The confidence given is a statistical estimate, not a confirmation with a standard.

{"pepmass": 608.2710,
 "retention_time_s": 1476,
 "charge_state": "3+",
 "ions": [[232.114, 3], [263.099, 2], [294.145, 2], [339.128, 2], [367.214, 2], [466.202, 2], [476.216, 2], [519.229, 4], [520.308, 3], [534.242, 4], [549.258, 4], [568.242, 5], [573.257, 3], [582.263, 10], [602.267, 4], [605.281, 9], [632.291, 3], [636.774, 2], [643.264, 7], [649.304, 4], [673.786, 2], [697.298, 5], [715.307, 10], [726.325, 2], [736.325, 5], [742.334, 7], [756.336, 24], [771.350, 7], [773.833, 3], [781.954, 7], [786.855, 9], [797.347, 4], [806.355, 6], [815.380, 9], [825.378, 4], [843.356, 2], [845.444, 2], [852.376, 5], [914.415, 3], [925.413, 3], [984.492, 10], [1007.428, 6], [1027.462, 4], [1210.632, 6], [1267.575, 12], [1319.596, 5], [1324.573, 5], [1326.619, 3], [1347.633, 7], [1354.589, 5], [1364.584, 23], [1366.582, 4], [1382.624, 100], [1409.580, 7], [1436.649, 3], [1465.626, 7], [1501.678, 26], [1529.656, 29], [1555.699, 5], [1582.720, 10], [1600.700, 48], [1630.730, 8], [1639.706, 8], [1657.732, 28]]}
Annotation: {"y3": 294.145, "y6": 643.264, "y8": 797.347, "y12++": 573.257, "b7": 815.380, "b13": 1267.575, "b14": 1382.624, "b15": 1529.656, "b16": 1600.700, "b17": 1657.732, "b9-H2O++": 476.216, "b12-NH3++": 582.263, "b14-H2O": 1364.584, "b15-H2O++": 756.336, "b16-H2O": 1582.720, "b17-H2O": 1639.706, "a15": 1501.678, "p-H2O+++": 602.267}
First choice: EFDGKTHPGGPGSDFAGF
Estimated probability: 95%
PTMs: none
Theoretical neutral mass: 1821.7958 Da
Precursor error: -2.6 ppm
Share of listed intensity explained: 62%
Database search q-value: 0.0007
Observed mass: 1821.791 Da
Specificity: one end was not made by the enzyme

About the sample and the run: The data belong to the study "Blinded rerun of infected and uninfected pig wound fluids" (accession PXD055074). Sample organism: Sus scrofa domesticus. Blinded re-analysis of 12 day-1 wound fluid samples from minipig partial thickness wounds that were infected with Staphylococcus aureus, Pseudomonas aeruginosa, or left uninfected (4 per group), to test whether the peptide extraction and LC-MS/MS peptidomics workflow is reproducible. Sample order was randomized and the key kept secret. Recorded for this sample: material: wound fluid from dressing; time: 24 hours post infection (day 1); extract: endogenous peptides (30 kDa filtrate). The protein sample was treated with trypsin for digestion. Analysis was carried out on timsTOF HT.